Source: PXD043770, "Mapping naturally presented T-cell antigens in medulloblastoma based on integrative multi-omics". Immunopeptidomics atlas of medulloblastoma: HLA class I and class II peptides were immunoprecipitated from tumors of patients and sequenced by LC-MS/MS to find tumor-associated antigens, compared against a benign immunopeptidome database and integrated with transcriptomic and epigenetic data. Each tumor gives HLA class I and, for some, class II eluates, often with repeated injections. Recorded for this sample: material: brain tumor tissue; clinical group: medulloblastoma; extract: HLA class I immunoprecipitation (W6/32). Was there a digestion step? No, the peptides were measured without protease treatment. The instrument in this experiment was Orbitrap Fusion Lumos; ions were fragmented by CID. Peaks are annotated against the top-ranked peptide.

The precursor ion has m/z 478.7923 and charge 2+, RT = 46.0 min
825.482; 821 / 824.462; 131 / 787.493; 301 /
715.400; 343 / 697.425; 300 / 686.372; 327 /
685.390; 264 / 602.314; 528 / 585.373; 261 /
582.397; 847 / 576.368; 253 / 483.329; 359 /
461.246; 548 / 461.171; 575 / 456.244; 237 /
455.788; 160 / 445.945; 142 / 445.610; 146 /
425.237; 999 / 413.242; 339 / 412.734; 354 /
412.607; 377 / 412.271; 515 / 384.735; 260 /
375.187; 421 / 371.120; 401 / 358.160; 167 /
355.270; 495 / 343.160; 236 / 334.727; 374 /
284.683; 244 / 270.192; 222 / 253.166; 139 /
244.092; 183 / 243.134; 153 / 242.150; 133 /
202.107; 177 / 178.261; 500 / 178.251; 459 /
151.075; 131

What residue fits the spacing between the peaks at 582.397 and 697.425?
The gap amounts to 115.028; the matching residue is aspartate (D) at residue mass 115.027.

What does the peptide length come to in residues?
The peptide has 9 residues.

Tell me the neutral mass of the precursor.
Neutral mass: 955.570 Da; formula: (m/z − 1.00728) × 2.

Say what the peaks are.
375.187 [y3 +DQI] | 602.314 [y6 +GAV] | 715.400 [y7 +I] | 355.270 [b3 +KII] | 483.329 [b5 +GA] | 582.397 [b6 +V] | 697.425 [b7 +D] | 825.482 [b8 +Q] | 413.242 [b8++] | 242.150 [y2-H2O] | 243.134 [y2-NH3] | 358.160 [y3-NH3] | 456.244 [y4-H2O] | 343.160 [internal VDQ]

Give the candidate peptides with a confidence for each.
KIIGAVDQI
Conf.: 99%

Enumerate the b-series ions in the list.
b3, b5, b6, b7 and b8.

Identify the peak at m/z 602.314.
m/z 602.314 represents y6, namely the last 6 residues (GAVDQI), charge 1+.

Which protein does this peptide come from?
Caveolae-associated protein 1 (CAVIN1, Q6NZI2), residues 60 to 68.